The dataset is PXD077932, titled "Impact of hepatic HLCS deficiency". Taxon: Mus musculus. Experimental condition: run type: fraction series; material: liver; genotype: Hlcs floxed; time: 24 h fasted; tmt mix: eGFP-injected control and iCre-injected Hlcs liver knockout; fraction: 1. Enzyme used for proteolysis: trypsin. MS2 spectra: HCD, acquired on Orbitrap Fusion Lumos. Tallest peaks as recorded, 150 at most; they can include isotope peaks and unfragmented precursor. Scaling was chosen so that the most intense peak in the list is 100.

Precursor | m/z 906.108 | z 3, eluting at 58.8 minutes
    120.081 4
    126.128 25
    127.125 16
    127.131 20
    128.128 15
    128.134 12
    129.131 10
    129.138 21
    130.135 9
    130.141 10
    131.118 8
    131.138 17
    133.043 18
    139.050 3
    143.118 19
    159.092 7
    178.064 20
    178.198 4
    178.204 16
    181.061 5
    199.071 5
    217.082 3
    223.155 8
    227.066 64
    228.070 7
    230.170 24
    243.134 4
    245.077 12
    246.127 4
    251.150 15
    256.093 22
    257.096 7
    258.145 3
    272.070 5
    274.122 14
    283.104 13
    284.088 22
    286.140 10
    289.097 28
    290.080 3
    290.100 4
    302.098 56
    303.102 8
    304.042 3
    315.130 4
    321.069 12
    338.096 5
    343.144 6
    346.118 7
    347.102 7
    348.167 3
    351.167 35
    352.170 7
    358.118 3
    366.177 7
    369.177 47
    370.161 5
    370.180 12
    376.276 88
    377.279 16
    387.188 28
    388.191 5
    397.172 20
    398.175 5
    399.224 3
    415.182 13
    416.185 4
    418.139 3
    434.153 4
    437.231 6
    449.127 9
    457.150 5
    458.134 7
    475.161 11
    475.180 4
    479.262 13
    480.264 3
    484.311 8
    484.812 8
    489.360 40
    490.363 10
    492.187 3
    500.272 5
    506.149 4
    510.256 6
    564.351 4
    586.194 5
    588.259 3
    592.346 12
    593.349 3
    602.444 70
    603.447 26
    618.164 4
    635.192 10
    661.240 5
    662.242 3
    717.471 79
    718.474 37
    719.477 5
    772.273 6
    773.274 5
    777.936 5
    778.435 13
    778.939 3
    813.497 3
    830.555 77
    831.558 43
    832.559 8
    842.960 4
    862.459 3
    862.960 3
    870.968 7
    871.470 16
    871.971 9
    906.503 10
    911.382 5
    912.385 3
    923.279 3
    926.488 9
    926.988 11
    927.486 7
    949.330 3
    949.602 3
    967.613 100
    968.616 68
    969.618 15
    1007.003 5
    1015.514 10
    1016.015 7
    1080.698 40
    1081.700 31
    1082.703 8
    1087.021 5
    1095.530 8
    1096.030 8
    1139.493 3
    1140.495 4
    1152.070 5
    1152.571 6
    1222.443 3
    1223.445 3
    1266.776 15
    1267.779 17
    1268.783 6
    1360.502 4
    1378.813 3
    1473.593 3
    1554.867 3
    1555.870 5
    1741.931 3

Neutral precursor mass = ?
Subtract 1.00728 from the m/z and multiply the result by 3: 2715.302 Da.

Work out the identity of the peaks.
reporter (126.128) | reporter (127.125) | reporter (127.131) | reporter (128.128) | reporter (128.134) | reporter (129.131) | reporter (129.138) | reporter (130.135) | reporter (130.141) | reporter (131.138) | immonium C(cam) (133.043) | immonium W (159.092) | a2 (217.082) | int LH-CO (223.155) | b2-H2O (227.066) | b2-H2O M+1 (228.070) | intact tag (230.170) | b2 (245.077) | int LC(+57.02)-CO (246.127) | int LH (251.150) | int EC(+57.02)-H2O (272.070) | int LC(+57.02) (274.122) | b3-H2O (284.088) | int DGI (286.140) | int C(+57.02)Q (289.097) | int EC(+57.02) (290.080) | int C(+57.02)Q M+1 (290.100) | b3 (302.098) | b3 M+1 (303.102) | int QGE (315.130) | int C(+57.02)C(+57.02) (321.069) | int C(+57.02)QG (346.118) | int GEC(+57.02) (347.102) | int HLD (366.177) | y1 (376.276) | y1 M+1 (377.279) | a4 (387.188) | a4 M+1 (388.191) | b4-H2O (397.172) | b4-H2O M+1 (398.175) | int DGIL (399.224) | b4 (415.182) | b4 M+1 (416.185) | int EC(+57.02)Q (418.139) | int LC(+57.02)C(+57.02) (434.153) | int WLH (437.231) | int C(+57.02)C(+57.02)Q (449.127) | int C(+57.02)QGE (475.161) | int LHLD (479.262) | int LHLD M+1 (480.264) | y6^2 (484.311) | y6^2 M+1 (484.812) | y2 (489.360) | y2 M+1 (490.363) | int C(+57.02)C(+57.02)QG (506.149) | b5-H2O (510.256) | int C(+57.02)QWL (588.259) | y3 (602.444) | y3 M+1 (603.447) | y4 (717.471) | y4 M+1 (718.474) | y4 M+2 (719.477) | y10^2 (777.936) | y5 (830.555) | y5 M+1 (831.558) | y5 M+2 (832.559) | y12-NH3^2 (862.459) | y12-NH3^2 M+1 (862.960) | y12^2 (870.968) | y13-NH3^2 (926.488) | y13-NH3^2 M+1 (926.988) | y13-NH3^2 M+2 (927.486) | y6-H2O (949.602) | y6 (967.613) | y6 M+1 (968.616) | y6 M+2 (969.618) | y7 (1080.698) | y7 M+1 (1081.700) | y7 M+2 (1082.703) | y8 (1266.776) | y8 M+1 (1267.779) | y8 M+2 (1268.783) | y10 (1554.867) | y10 M+1 (1555.870)

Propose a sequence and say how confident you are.
EDGILC(+57.02)C(+57.02)QGEC(+57.02)QWLHLDLIK(+229.16)
Estimated confidence: high

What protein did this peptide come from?
Spermidine synthase (Srm, Q64674), residues 199 to 218.

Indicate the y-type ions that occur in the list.
y1, y2, y3, y4, y5, y6, y7, y8, y10 and y12.

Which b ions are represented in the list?
b2, b3 and b4.

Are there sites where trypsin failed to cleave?
Missed sites: 0.